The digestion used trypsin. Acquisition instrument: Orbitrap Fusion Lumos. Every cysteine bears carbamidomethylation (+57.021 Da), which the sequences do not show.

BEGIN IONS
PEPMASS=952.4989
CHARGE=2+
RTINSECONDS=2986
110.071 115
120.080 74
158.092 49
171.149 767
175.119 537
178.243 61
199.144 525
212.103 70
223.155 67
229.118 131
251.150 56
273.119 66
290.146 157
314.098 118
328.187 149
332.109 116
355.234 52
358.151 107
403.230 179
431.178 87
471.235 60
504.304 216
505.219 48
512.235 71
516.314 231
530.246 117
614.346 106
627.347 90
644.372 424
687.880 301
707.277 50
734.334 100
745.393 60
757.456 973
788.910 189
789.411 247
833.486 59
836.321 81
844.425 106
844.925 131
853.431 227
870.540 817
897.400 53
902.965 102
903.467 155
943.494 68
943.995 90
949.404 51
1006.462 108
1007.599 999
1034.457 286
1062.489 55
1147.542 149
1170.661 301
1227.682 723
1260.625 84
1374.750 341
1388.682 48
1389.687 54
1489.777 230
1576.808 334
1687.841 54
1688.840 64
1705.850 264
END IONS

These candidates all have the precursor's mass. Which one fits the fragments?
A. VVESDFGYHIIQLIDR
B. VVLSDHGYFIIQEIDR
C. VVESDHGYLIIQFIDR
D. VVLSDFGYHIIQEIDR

Option A.

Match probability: 99%
Peak identities:
immonium H: 110.07
immonium F: 120.08
y1-NH3: 158.09
a2: 171.15
y1: 175.12
b2: 199.14
internal HI-CO: 223.16
internal VE: 229.12
internal HI: 251.15
y2-NH3: 273.12
y2: 290.15
internal ESD-H2O: 314.10
b3: 328.19
internal ESD: 332.11
internal IIQ: 355.23
internal GYH: 358.15
y3: 403.23
internal VESD: 431.18
internal GYHI: 471.24
y8++: 504.30
internal FGYH: 505.22
b5-H2O: 512.24
y4: 516.31
b5: 530.25
y10++: 614.35
y5-NH3: 627.35
y5: 644.37
y11++: 687.88
b7: 734.33
y12++: 745.39
y6: 757.46
y13++: 788.91
y13++ 13C: 789.41
y14-H2O++: 844.43
y14-NH3++: 844.93
y14++: 853.43
y7: 870.54
b8: 897.40
y15++: 902.97
y15++ 13C: 903.47
parent-H2O++: 943.49
parent-H2O++ 13C: 944.00
a9: 1006.46
y8: 1007.60
b9: 1034.46
b10: 1147.54
y9: 1170.66
y10: 1227.68
b11: 1260.63
y11: 1374.75
b12: 1388.68
b12 13C: 1389.69
y12: 1489.78
y13: 1576.81
y14-H2O: 1687.84
y14-NH3: 1688.84
y14: 1705.85